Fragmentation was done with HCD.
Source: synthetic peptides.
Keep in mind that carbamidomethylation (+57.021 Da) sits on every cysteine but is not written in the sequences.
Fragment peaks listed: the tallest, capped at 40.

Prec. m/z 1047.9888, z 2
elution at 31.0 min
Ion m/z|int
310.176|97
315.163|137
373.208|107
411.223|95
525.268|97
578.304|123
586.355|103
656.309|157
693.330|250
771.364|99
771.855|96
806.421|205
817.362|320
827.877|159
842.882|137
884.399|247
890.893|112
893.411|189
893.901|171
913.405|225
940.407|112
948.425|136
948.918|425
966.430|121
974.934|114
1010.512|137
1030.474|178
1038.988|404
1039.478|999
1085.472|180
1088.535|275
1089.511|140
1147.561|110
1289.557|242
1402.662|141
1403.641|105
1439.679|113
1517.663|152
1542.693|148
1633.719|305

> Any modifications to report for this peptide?
No, there is none to report.

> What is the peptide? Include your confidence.
VVAGNHDIGFHYEMNTYK (prob. 99%)

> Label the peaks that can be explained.
y(2)+ 310.176 | y(3)+ 411.223 | y(4)+ 525.268 | y(5)+ 656.309 | y(7)+ 948.425 | y(8)+ 1085.472 | y(10)+ 1289.557 | y(11)+ 1402.662 | y(12)+ 1517.663 | y(13)++ 827.877 | y(15)++ 913.405 | y(16)++ 948.918 | b(6)+ 578.304 | b(7)+ 693.330 | b(8)+ 806.421 | b(10)+ 1010.512 | b(11)+ 1147.561 | b(13)+ 1439.679 | b(15)++ 842.882 | b(16)++ 893.411 | b(17)++ 974.934 | y(16)-NH3++ 940.407 | b(16)-H2O++ 884.399 | b(17)-NH3++ 966.430 | p-H2O++ 1038.988 | p-NH3++ 1039.478

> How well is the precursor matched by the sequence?
We calculate m/z 1047.9887, so the error is +0.1 ppm.

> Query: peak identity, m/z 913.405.
That peak, m/z 913.405, is y(15)++: the last 15 residues (GNHDIGFHYEMNTYK), charge 2+.